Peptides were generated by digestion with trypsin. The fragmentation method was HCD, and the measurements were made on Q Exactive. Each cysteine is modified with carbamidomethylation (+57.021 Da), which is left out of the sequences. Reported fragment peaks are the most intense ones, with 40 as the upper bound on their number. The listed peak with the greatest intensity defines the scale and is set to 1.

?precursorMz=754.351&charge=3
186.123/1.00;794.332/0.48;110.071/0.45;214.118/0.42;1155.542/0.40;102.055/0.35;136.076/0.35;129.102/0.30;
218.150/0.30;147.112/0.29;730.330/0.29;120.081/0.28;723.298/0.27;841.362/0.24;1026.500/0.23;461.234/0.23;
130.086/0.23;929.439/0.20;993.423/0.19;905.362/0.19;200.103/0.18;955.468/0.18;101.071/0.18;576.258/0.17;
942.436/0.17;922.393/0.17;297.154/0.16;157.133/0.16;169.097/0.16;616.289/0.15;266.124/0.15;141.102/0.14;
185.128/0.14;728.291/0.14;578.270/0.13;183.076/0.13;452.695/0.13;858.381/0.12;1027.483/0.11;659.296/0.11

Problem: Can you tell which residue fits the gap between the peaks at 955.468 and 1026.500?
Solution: Gap: 71.032 | Match: alanine (A) | Residue mass: 71.037

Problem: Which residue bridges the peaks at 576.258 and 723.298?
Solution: Spacing 147.040 -> methionine (M) with oxidation, residue mass 147.035.

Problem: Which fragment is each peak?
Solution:
ion	m/z
immonium Q	101.071
immonium E	102.055
immonium H	110.071
immonium F	120.081
y1-H2O	129.102
y1-NH3	130.086
y1	147.112
int. LA-CO	157.133
int. LA	185.128
a2	186.123
int. AQ	200.103
b2	214.118
y2	218.150
int. HQ	266.124
b3-H2O	297.154
y8-H2O²⁺	452.695
y4	461.234
y5	576.258
b10²⁺	578.270
y6-CH4SO	659.296
y6	723.298
y7	794.332
y8-NH3	905.362
y8	922.393
b8	955.468
y9	993.423
b9	1026.500
b10	1155.542

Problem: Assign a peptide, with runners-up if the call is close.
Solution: NVTIHQFDAELAQAM(+15.99)DNEAK [very high]

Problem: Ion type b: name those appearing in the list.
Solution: b2, b8, b9 and b10.

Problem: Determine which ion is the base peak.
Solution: m/z 186.123 is identified as a2, representing the first 2 residues (NV), charge 1+, minus CO.

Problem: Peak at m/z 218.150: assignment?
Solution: The signal at m/z 218.150 corresponds to y2, namely the last 2 residues (AK), charge 1+.